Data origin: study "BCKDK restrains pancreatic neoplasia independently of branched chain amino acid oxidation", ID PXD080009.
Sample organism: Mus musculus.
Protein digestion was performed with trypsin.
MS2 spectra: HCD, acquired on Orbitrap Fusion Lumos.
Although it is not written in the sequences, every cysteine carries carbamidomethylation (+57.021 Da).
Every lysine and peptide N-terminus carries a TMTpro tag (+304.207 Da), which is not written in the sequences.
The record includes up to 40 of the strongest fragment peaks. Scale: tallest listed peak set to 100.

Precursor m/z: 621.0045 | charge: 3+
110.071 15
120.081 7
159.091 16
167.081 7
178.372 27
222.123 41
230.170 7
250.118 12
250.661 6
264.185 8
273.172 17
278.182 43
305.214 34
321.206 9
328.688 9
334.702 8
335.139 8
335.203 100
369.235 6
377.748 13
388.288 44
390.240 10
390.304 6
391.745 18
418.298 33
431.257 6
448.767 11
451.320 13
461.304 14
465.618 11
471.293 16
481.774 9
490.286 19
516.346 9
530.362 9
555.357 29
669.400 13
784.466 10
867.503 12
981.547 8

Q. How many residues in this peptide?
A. Length: 9 residues.

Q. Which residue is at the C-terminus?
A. Residue: phenylalanine (F).

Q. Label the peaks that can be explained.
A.
mz,ion
784.47,y3 +KWF
418.30,b1 +L
555.36,b2 +H
278.18,b2++
669.40,b3 +N
335.20,b3++
391.75,b4++ +L
448.77,b5++ +N
867.50,y4-H3PO4
981.55,y5-H3PO4
490.29,b6-H3PO4++
390.30,a1
110.07,immonium H
120.08,immonium F
159.09,immonium W
305.21,cleaved tag

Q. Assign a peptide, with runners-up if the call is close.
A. LHNLNT(ph)KWF
Estimated probability: 0.99